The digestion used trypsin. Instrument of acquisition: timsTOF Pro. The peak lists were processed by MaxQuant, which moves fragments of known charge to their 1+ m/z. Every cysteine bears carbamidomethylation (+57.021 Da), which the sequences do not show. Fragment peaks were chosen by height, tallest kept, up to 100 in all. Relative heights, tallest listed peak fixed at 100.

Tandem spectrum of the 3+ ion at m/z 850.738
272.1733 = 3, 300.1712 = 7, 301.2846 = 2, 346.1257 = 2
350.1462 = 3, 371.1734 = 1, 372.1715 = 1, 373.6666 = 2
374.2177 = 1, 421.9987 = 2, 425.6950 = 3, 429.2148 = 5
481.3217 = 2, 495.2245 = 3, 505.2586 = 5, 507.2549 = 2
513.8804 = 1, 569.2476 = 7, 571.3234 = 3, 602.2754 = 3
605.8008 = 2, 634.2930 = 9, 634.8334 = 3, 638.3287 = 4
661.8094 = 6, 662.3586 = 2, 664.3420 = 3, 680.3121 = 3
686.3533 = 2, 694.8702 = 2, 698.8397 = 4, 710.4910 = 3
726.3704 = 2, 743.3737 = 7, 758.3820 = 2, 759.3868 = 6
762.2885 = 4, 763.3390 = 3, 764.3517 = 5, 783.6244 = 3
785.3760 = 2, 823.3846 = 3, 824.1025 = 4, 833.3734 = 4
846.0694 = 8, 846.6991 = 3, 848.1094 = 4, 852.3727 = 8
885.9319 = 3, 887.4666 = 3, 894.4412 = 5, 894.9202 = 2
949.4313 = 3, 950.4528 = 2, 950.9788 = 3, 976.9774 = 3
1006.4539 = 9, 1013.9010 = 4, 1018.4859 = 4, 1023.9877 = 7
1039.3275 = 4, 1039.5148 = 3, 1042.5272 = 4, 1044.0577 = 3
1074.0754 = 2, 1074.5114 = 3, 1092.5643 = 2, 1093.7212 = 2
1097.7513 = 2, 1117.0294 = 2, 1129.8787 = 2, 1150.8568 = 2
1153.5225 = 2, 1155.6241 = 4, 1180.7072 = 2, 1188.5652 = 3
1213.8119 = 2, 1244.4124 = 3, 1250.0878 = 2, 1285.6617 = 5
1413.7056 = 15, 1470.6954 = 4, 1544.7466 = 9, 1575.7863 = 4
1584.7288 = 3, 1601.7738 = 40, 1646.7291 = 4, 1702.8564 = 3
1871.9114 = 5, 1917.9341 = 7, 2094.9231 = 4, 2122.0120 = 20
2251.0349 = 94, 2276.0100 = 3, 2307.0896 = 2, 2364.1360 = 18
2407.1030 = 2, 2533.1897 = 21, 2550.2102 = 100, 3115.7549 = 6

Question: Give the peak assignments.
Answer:
- y3, 374.2177
- y4, 505.2586
- y5, 634.2930
- y6, 763.3390
- y7^2+, 425.6950
- y8, 949.4313
- y9, 1006.4539
- y10^2+, 569.2476
- y14^2+, 823.3846
- y16, 1871.9114
- y18, 2122.0120
- y19, 2251.0349
- y20, 2364.1360
- b2, 300.1712
- b3, 429.2148
- b8, 1042.5272
- b9, 1155.6241
- b11, 1413.7056
- b12, 1544.7466
- b13, 1601.7738
- b15^2+, 894.4412
- b20^2+, 1188.5652
- y6-NH3^2+, 373.6666
- y9-NH3^2+, 495.2245
- y19-H2O^2+, 1117.0294
- b7-H2O, 887.4666
- a2, 272.1733
- prec, 2550.2102
- SEE internal, 346.1257

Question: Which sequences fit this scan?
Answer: WLESYLLHLEEMGVSEEMQAR (99%)

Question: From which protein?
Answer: Prostacyclin synthase (PTGIS, Q16647), residues 255 to 275.

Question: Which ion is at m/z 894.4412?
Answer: m/z 894.4412: b15^2+, the first 15 residues (WLESYLLHLEEMGVS), charge 2+.